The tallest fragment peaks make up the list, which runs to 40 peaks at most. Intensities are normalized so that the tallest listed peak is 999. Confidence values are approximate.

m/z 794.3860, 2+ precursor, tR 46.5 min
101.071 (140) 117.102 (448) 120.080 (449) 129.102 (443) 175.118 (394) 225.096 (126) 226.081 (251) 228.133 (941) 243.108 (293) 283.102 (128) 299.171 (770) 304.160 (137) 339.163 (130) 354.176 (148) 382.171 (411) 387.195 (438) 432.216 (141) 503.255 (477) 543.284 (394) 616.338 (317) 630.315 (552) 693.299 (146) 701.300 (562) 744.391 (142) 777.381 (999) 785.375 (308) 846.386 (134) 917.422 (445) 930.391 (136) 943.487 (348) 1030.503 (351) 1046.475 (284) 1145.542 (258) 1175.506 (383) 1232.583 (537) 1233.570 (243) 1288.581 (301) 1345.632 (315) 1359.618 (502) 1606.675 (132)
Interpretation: QNLSDSAQQIAQER
Est. probability: 99%
Modifications: none | Molecular formula: C63H106N22O26 | Protein match: Putative transport protein VC_1145 (VC_1145, Q9KSW1) | Location: 190-203 | Organism: Vibrio cholerae | Residues whose order the peaks leave open: Q1-N2, D5-S6, A7-Q8
Fragment assignments: a(1) at 101.071 | y(1) at 175.118 | b(2)-18 at 225.096 | b(2)-17 at 226.081 | b(2) at 243.108 | y(2) at 304.160 | b(3)-17 at 339.163 | y(3) at 432.216 | y(4) at 503.255 | y(5) at 616.338 | y(6) at 744.391 | precursor-18^2+ at 785.375 | y(8) at 943.487 | y(10) at 1145.542 | y(11) at 1232.583

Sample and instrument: Sample organism: Vibrio cholerae O1 biovar El Tor str. N16961. Co-immunoprecipitation proteomics to identify proteins binding the small protein VcdP in Vibrio cholerae. Wild-type cells carrying an empty vector control or a SPA-tagged VcdP over-expression plasmid were pulled down with anti-FLAG antibody, in three replicates each. Conditions of this sample: material: cell lysate immunoprecipitate; genotype: wild type with empty vector control; treatment: anti-FLAG pull-down; medium: LB; time: mid-log phase. The peptides come from proteins digested with trypsin. Acquisition: HCD on Q Exactive Plus.